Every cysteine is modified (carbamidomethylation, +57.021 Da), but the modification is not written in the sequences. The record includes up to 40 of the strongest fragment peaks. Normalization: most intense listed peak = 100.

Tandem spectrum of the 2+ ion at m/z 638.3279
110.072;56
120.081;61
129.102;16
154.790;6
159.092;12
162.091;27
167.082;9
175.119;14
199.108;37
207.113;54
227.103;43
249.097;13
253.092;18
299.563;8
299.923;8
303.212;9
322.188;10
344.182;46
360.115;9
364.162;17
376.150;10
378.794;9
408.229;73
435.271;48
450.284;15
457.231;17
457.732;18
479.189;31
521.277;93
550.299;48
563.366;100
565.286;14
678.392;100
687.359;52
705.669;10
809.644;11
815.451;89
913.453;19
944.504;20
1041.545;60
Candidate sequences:
#1 FSPEHDIFRK 0.99
Modifications: none | Mass error: +0.4 ppm | Share of listed intensity explained: 68% | Bonds covered: 7 of 9 | Protein: Long-chain specific acyl-CoA dehydrogenase, mitochondrial (ACADL, P28330) | Protein's organism: Homo sapiens | Measured neutral mass: 1274.641 Da | Residues the ladder does not order: F1-S2, R9-K10
Labelled peaks: 110.072 immonium H; 120.081 immonium F; 129.102 y_1-H2O; 199.108 int(PE-CO); 207.113 a_2; 227.103 int(PE); 253.092 int(HD); 303.212 y_2; 364.162 int(PEH); 408.229 y_6²⁺; 450.284 y_3; 479.189 int(PEHD); 521.277 y_8²⁺; 563.366 y_4; 678.392 y_5; 815.451 y_6; 944.504 y_7; 1041.545 y_8

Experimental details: The sample was obtained from Homo sapiens. Fragment ions were generated by HCD.